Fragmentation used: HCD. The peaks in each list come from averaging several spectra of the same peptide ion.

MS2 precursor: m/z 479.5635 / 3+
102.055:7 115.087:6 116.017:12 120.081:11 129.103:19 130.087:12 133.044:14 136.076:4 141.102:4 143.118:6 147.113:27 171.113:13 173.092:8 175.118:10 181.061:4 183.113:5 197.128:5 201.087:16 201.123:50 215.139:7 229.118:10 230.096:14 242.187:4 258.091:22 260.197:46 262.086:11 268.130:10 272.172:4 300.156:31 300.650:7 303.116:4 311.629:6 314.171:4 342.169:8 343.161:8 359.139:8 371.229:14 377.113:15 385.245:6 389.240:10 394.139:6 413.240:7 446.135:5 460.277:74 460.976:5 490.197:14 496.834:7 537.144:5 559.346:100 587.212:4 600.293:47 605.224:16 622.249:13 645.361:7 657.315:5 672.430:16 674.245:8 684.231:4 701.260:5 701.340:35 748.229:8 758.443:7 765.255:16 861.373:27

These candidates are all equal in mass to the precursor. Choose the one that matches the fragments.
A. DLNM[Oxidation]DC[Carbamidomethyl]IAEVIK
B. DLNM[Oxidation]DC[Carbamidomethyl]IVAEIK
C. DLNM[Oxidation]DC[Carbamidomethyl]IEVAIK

Answer: B

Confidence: 99%
Ion assignments: 147.11 = y1 | 260.20 = y2 | 389.24 = y3 | 460.28 = y4 | 559.35 = y5 | 672.43 = y6 | 229.12 = b2 | 343.16 = b3 | 490.20 = b4 | 605.22 = b5 | 765.26 = b6 | 129.10 = y1-H2O | 130.09 = y1-NH3 | 242.19 = y2-H2O | 371.23 = y3-H2O | 587.21 = b5-H2O | 701.26 = b6-CH4SO | 748.23 = b6-NH3 | 201.12 = a2 | 143.12 = internal-VA-CO | 171.11 = internal-VA | 173.09 = internal-AE-CO | 201.09 = internal-AE | 262.09 = internal-NM[Oxidation] | 300.16 = internal-VAE | 314.17 = internal-AEI | 377.11 = internal-NM[Oxidation]D | 413.24 = internal-IVAE | 537.14 = internal-NM[Oxidation]DC[Carbamidomethyl] | 102.06 = imm(E) | 133.04 = imm(C(cam))